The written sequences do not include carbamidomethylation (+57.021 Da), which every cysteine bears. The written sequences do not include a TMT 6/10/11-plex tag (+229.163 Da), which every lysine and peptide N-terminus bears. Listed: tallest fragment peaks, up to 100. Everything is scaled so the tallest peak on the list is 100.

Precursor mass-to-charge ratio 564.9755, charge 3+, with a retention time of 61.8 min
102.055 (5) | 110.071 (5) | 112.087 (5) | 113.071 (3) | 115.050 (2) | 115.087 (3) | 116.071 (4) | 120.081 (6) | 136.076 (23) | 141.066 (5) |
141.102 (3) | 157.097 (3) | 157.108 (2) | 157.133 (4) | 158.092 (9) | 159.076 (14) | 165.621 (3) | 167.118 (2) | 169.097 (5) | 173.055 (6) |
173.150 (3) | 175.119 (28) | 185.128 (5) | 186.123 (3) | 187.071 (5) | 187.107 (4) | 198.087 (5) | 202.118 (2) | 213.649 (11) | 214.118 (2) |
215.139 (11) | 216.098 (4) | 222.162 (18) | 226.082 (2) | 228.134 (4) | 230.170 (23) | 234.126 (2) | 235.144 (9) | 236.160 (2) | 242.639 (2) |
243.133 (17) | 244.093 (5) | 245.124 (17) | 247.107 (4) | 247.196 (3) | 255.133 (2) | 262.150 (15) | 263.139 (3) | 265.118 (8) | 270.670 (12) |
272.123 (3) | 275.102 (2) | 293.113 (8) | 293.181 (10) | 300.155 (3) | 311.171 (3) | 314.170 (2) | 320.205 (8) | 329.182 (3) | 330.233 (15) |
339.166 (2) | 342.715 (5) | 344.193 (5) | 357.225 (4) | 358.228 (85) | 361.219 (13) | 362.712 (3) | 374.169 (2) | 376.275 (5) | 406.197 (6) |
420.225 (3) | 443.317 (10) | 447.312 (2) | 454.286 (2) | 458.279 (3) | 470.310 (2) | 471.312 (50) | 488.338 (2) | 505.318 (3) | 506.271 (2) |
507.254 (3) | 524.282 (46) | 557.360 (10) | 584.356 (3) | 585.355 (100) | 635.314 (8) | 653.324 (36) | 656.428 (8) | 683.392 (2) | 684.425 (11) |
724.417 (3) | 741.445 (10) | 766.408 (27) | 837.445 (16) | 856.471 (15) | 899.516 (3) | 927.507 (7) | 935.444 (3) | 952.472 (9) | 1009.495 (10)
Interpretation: QINVGN[+0.9840]ALEYVSR [99%]
Modified residues: deamidation on N6
Elemental formula: C71[13C]4H122N19[15N]O24
Calculated mass: 1691.9045 Da
Precursor mass error: +0.1 ppm
Protein: Collagen alpha-3(VI) chain (COL6A3, P12111)
Residues the ladder does not order: none
Fragment annotation: 102.06 -> E immonium; 112.09 -> R-NH3 immonium; 136.08 -> Y immonium; 157.10 -> int VG; 157.11 -> y1-H2O; 157.13 -> int AL-CO; 158.09 -> y1-NH3; 159.08 -> int N[+0.9840]A-CO; 169.10 -> int VS-H2O; 173.06 -> int GN[+0.9840]; 175.12 -> y1; 185.13 -> int AL; 186.12 -> int NV-CO; 187.07 -> int N[+0.9840]A; 187.11 -> int VS; 214.12 -> int NV; 215.14 -> int LE-CO; 228.13 -> int IN; 230.17 -> tag ion; 235.14 -> int YV-CO; 243.13 -> int LE; 244.09 -> int GN[+0.9840]A; 245.12 -> y2-NH3; 262.15 -> y2; 263.14 -> int YV; 265.12 -> int EY-CO; 272.12 -> int VGN[+0.9840]; 275.10 -> int EY-H2O; 293.11 -> int EY; 300.16 -> int N[+0.9840]AL; 314.17 -> int ALE; 330.23 -> a1; 344.19 -> y3-NH3; 358.23 -> b1; 361.22 -> y3; 406.20 -> int LEY; 443.32 -> a2; 454.29 -> b2-NH3; 471.31 -> b2; 506.27 -> y4-H2O; 507.25 -> y4-NH3; 524.28 -> y4; 557.36 -> a3; 585.36 -> b3; 635.31 -> y5-H2O; 653.32 -> y5; 656.43 -> a4; 684.43 -> b4; 724.42 -> b5-NH3; 741.45 -> b5; 766.41 -> y6; 837.45 -> y7; 856.47 -> b6; 899.52 -> a7; 927.51 -> b7; 935.44 -> y8-NH3; 952.47 -> y8; 1009.50 -> y9

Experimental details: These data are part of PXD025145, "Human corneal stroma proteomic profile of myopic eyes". The sample was taken from Homo sapiens. Cross-sectional case-control study comparing the corneal stroma proteome of eyes with low versus high myopia, using lenticules removed during small incision lenticule extraction surgery. Nine eyes per group were pooled into three mixtures per group, labelled with TMT and analysed together in one multiplex split into fractions; key proteins were validated by PRM. Proteins were subjected to digestion with trypsin. The fragmentation method was HCD, and the measurements were made on Q Exactive.